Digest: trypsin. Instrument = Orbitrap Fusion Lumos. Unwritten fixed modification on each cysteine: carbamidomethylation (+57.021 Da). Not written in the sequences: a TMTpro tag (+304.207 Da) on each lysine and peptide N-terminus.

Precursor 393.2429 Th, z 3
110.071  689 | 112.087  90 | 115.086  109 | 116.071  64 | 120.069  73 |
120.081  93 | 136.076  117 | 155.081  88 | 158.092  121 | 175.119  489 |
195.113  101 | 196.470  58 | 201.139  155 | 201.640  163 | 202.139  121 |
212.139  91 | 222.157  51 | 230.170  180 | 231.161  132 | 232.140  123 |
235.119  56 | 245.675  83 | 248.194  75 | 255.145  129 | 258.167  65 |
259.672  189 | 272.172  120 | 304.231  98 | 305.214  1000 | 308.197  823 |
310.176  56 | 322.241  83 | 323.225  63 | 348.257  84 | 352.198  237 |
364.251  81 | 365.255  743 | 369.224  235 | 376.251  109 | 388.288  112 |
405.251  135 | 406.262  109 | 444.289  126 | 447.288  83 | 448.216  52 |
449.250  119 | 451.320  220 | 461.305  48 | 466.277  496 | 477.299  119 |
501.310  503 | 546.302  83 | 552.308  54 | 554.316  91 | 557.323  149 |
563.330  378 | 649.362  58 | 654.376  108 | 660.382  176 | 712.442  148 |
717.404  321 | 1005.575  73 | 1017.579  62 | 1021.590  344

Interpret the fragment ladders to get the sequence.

Precursor at m/z 393.2429 and 3+, hence neutral mass 1176.707 Da.

y series, read from the C-terminus, starting from water plus a proton (19.018):
y1 175.119: +156.101 = R
y2 272.172: +97.053 = P
y3 369.224: +97.052 = P
y4 466.277: +97.053 = P
y5 563.330: +97.053 = P
y6 660.382: +97.052 = P
y7 717.404: +57.022 = G
The gap from the last y ion to the whole peptide (MH+) is 460.31, which corresponds to R with the terminal +304.21

RGPPPPPR is the matched peptide, and its calculated mass is 1176.705 Da.

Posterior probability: 99%
Identified fragments: intact tag 305.214, b3++ 308.197, b2-NH3 501.310, y4 466.277, y1 175.119, y5 563.330, y7 717.404, y3-NH3 352.198, y3 369.224, b2++ 259.672, y6 660.382, b4 712.442, b5++ 405.251, b1++ 231.161, y2-NH3 255.145, y1-NH3 158.092, y2 272.172, y4-NH3 449.250, int(PP) 195.113, immonium R-NH3 112.087, int(GP) 155.081, y5-NH3 546.302